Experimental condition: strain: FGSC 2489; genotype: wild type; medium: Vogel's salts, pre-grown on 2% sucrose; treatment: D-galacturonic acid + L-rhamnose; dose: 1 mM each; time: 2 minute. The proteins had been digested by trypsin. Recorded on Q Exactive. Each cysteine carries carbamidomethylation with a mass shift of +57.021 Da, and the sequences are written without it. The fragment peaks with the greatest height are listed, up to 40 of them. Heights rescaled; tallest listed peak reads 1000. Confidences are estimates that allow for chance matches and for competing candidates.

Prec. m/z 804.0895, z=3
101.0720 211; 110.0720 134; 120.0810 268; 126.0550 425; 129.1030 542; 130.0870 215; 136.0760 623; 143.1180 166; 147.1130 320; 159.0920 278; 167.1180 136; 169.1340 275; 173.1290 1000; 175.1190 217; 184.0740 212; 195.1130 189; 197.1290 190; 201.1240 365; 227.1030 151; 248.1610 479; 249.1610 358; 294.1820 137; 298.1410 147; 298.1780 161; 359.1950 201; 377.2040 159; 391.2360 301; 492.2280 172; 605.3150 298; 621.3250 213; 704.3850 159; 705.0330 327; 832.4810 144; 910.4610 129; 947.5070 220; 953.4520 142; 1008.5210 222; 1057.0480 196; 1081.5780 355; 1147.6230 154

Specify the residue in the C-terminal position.
Lysine, K.

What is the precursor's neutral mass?
Taking the proton mass 1.00728 off the m/z and then multiplying by 3 gives 2409.247 Da.

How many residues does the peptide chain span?
The peptide is 21 residues long.

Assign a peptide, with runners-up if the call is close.
1. SLPPPVTEWQQSIDKVLDETK 99%

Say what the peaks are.
101.0720 -> imm(Q), 129.1030 -> y1-H2O+, 130.0870 -> y1-NH3+, 147.1130 -> y1+, 159.0920 -> imm(W), 167.1180 -> PP-CO internal, 169.1340 -> PV-CO internal, 173.1290 -> a2+, 195.1130 -> PP internal, 197.1290 -> PV internal, 201.1240 -> b2+, 248.1610 -> y2+, 294.1820 -> PPV internal, 298.1780 -> b3+, 359.1950 -> y3-H2O+, 377.2040 -> y3+, 391.2360 -> PPPV internal, 492.2280 -> y4+, 605.3150 -> y5+, 621.3250 -> PPPVTE internal, 704.3850 -> y6+, 705.0330 -> y18+++, 832.4810 -> y7+, 910.4610 -> y15++, 947.5070 -> y8+, 1008.5210 -> y17++, 1057.0480 -> y18++, 1147.6230 -> y10+